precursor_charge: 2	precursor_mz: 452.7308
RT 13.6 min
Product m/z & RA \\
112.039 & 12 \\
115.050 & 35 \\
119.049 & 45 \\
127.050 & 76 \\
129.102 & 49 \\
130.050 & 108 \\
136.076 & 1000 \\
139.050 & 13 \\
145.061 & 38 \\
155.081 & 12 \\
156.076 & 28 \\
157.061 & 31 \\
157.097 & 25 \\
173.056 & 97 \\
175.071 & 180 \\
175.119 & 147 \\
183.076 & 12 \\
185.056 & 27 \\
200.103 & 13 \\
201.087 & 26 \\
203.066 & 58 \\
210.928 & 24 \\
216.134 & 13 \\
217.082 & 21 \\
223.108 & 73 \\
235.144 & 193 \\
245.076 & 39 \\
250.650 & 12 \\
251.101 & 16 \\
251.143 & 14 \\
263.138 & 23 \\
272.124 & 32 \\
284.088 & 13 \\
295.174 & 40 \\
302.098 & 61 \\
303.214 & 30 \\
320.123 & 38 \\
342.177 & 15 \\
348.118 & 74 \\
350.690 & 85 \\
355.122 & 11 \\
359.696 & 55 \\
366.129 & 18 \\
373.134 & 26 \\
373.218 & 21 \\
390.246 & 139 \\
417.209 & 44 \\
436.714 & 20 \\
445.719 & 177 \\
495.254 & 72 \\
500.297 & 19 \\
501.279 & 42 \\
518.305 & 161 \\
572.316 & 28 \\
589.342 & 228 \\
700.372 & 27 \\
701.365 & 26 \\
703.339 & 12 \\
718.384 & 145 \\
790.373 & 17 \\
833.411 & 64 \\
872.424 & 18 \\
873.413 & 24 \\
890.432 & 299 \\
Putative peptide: EADAVFPR (fairly confident)
PTMs: none | Elemental formula: C40H61N11O13 | Calculated mass: 903.4450 Da | Precursor error: +2.2 ppm | Bonds covered: 4 of 7 | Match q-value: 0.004 | Protein match: MARVEL domain-containing protein 2 (MARVELD2, Q8N4S9) | Protein positions: 149-156 | Taxon: Homo sapiens | Neutral mass: 903.447 Da
Assigned peaks:
y(1) 175.119
b(2)-18 183.076
b(2) 201.087
y(4)-17^2+ 251.143
y(5)^2+ 295.174
y(4)-18 500.297
y(4)-17 501.279
y(4) 518.305
y(5)-17 572.316
y(5) 589.342

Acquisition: Sample: Homo sapiens. Sample conditions: extract: 3-10 kDa ultrafiltration fraction. Protein digestion was performed with trypsin. Peptides were fragmented with HCD and the spectra were recorded on Orbitrap Fusion Lumos.